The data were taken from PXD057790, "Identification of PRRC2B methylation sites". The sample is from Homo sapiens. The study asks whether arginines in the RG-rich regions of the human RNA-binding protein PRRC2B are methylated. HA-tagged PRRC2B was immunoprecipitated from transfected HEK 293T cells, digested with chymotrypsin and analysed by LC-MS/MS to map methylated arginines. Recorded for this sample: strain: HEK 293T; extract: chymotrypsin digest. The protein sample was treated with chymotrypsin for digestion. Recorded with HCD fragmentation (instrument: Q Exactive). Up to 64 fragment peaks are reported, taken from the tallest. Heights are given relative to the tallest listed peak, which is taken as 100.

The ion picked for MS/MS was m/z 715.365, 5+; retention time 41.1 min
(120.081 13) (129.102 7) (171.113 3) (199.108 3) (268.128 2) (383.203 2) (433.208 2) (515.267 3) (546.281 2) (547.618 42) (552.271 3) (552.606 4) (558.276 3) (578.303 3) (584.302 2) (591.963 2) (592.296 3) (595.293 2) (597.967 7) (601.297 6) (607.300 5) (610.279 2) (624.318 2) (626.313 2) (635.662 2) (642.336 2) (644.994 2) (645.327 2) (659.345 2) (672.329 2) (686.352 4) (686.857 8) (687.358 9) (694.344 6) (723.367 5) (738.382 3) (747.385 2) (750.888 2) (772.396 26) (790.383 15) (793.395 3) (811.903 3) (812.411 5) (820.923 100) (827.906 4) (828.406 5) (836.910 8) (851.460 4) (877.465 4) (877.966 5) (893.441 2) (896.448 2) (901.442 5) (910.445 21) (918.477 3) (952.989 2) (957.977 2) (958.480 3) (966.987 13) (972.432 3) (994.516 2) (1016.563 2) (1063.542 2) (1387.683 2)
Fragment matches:
578.303,y4
790.383,y6 +PD
918.477,y7 +K
659.345,y11(2+)
772.396,y13(2+) +PE
515.267,y13(3+)
820.923,y14(2+) +P
547.618,y14(3+)
877.465,y15(2+) +L
994.516,y17(2+) +SF
383.203,b3 +RPE
642.336,b5 +MK
1387.683,b12
694.344,b12(2+)
793.395,b14(2+) +PT
836.910,b15(2+) +S
558.276,b15(3+)
910.445,b16(2+) +F
607.300,b16(3+)
966.987,b17(2+) +L
644.994,b17(3+)
812.411,y14-NH3(2+)
827.906,b15-H2O(2+)
957.977,b17-H2O(2+)
958.480,b17-NH3(2+)
171.113,internal PT-CO
199.108,internal PT
433.208,internal PTSF
610.279,internal PPEASQ
626.313,internal PEASQL
120.081,imm(F)
645.327,b17(3+) M+1
828.406,b15-H2O(2+) M+1
877.966,y15(2+) M+1
Sequence: RPEMKTEMKQGAPTSFLPPEASQLKPDRQQF
Probability: 0.90
Modifications: none
Formula: C156H250N44O48S2
Monoisotopic mass: 3571.7916 Da
Backbone bonds with an ion: 12 of 30
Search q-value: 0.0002
Taxon: Homo sapiens
Precursor neutral mass: 3571.789 Da